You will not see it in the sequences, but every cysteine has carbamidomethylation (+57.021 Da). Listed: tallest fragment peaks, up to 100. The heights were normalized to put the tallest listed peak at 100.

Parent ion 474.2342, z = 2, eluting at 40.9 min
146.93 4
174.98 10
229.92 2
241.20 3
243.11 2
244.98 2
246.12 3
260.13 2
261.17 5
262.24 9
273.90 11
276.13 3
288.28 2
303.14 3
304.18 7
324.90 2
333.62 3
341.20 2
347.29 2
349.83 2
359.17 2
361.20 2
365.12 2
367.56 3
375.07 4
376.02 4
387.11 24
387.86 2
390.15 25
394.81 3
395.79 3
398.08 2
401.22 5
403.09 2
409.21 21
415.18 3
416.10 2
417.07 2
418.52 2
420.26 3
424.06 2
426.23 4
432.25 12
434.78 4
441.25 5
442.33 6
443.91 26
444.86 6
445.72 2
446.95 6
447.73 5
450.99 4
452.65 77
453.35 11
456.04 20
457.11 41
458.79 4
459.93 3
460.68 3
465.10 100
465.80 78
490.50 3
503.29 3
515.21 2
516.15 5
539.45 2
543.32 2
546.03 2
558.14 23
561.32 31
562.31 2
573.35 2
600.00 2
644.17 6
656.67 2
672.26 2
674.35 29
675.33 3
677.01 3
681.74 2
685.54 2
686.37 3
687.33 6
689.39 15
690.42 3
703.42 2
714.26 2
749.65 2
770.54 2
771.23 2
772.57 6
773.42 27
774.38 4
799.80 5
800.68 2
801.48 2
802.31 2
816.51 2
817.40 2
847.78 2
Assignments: no ion series assigned
Proposed sequence: not identified

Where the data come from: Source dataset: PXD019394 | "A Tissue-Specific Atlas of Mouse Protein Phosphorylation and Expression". The biological material was derived from Mus musculus. Experimental condition: run type: fraction series; material: testis; extract: phosphopeptides, SCX-IMAC enrichment; fraction: 3. Protease for the digest: trypsin. Instrument used: LTQ Orbitrap. Fragmentation used: CID. Fragment tolerance: 0.5 m/z.